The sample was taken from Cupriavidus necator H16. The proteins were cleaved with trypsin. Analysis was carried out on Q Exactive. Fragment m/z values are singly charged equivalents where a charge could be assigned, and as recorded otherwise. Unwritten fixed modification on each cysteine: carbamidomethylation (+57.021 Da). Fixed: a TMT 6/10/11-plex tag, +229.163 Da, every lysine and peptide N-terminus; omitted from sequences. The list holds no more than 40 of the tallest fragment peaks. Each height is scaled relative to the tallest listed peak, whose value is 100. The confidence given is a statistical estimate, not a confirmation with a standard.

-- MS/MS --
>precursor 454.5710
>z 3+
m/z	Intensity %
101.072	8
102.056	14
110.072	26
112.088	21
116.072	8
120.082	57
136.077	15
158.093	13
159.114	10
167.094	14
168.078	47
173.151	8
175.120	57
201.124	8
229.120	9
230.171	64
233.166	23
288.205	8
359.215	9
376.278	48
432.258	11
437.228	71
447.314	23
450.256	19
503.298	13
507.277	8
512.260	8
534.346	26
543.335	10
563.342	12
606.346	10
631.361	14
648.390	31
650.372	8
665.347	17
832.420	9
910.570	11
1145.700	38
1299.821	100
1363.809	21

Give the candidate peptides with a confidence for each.
YGISAEEAHR
ID confidence: 99%

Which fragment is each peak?
102.056 [Imm-E] | 110.072 [Imm-H] | 112.088 [Imm-R-17] | 136.077 [Imm-Y] | 158.093 [y1-17] | 175.120 [y1] | 230.171 [tag ion] | 450.256 [b2] | 512.260 [y4] | 563.342 [b3] | 650.372 [b4]

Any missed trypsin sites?
There are none.